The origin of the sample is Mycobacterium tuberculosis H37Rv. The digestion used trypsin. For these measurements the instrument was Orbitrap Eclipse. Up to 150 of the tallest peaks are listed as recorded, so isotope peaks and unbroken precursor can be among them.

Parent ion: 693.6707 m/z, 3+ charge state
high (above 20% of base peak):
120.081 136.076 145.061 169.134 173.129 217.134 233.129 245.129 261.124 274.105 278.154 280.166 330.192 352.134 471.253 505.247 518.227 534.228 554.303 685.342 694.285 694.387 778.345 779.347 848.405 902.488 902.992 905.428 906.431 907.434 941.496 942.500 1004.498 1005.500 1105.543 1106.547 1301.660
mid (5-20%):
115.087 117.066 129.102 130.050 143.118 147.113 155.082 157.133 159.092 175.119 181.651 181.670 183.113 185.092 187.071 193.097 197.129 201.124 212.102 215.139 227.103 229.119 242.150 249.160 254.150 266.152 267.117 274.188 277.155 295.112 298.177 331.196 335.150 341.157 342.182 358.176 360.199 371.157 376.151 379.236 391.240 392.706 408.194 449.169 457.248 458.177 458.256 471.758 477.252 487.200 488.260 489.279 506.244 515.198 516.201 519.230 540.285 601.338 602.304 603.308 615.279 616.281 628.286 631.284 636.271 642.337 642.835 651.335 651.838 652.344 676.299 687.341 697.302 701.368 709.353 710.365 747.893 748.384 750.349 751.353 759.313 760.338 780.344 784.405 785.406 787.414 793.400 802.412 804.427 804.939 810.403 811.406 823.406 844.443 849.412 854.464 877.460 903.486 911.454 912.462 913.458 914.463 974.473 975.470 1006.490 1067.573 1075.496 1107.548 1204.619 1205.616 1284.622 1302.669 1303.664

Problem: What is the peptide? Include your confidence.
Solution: SGEPFPYPVTVGYMYIMK (very high)

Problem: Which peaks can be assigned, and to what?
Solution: 117.066 a2, 120.081 imm. F, 129.102 y1-H2O, 136.076 imm. Y, 145.061 b2, 147.113 y1, 261.124 y2-NH3, 274.105 b3, 278.154 y2, 280.166 int. PVT-H2O, 298.177 int. PVT, 342.182 int. PFP, 352.134 int. GYM, 358.176 int. PYP, 371.157 b4, 391.240 y3, 408.194 int. FPY, 457.248 int. PYPV, 458.177 int. YMY, 505.247 int. PFPY, 515.198 int. GYMY, 516.201 int. GYMY isotope, 518.227 b5, 519.230 b5 isotope, 554.303 y4, 615.279 b6, 616.281 b6 isotope, 642.337 y11-H2O(2+), 642.835 y11-H2O(2+) isotope, 651.335 y11(2+), 651.838 y11(2+) isotope, 652.344 y11(2+) 2nd isotope, 685.342 y5, 701.368 int. PFPYPV, 750.349 a7, 751.353 a7 isotope, 760.338 b7-H2O, 778.345 b7, 779.347 b7 isotope, 780.344 b7 2nd isotope, 848.405 y6, 849.412 y6 isotope, 905.428 y7, 906.431 y7 isotope, 907.434 y7 2nd isotope, 974.473 b9, 975.470 b9 isotope, 1004.498 y8, 1005.500 y8 isotope, 1105.543 y9, 1106.547 y9 isotope, 1107.548 y9 2nd isotope, 1204.619 y10, 1205.616 y10 isotope, 1301.660 y11, 1302.669 y11 isotope, 1303.664 y11 2nd isotope

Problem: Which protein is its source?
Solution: DNA-directed RNA polymerase subunit beta (rpoB, P9WGY9), residues 1015 to 1032.

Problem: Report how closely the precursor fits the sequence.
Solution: A theoretical m/z of 693.6704 puts the error at +0.5 ppm.

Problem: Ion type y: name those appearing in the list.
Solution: y1, y2, y3, y4, y5, y6, y7, y8, y9, y10 and y11.